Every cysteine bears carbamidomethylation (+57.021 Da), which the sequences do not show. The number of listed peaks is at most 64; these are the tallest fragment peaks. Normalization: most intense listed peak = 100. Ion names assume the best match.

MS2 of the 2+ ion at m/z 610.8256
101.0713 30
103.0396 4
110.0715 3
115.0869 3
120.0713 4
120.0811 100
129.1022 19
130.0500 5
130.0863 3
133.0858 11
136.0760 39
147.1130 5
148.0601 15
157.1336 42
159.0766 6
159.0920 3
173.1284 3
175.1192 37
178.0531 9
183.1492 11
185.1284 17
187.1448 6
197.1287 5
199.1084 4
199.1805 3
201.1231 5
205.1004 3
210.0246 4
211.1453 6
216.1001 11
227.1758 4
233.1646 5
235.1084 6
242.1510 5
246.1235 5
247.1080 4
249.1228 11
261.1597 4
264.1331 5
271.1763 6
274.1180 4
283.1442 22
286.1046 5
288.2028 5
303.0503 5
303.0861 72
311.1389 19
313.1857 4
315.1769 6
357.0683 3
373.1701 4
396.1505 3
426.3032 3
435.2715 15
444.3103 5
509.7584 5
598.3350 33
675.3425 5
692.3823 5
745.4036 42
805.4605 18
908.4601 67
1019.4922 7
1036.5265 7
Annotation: Imm-Q 101.0713; Imm-F 120.0811; Imm-Y 136.0760; a2 157.1336; y1 175.1192; b2 185.1284; internal FL-CO 233.1646; internal LQ 242.1510; internal FL 261.1597; y2-NH3 271.1763; internal YF-CO 283.1442; y2 288.2028; internal YF 311.1389; b3 313.1857; y3 435.2715; y4 598.3350; y5 745.4036; y6 908.4601; y7-NH3 1019.4922; y7 1036.5265
Best hit: ALQYFYFLR, 99%
Precursor mass error: -1.9 ppm
Explained intensity: 61%
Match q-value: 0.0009
From protein: Nuclear pore complex protein Nup93 (Nup93, Q8BJ71)
Residues: 547-555
Precursor neutral mass: 1219.637 Da
Cleavage: one end was not made by the enzyme
Order not shown by the fragments: A1-L2

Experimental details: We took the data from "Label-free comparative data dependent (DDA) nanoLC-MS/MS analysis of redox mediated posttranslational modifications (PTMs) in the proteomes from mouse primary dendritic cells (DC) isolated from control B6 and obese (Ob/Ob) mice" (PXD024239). Derived from Mus musculus. The study asks whether obesity and type 2 diabetes-like metabolic conditions increase glycation, glycoxidation and carbonylation of proteins in antigen presenting cells. Dendritic cells were isolated from leptin-deficient Ob/Ob mice and age-matched C57BL/6 controls in biological triplicates, and label-free bottom-up proteomics mapped redox-mediated post-translational modifications. Cleavage enzyme: trypsin. Which instrument? Q Exactive HF.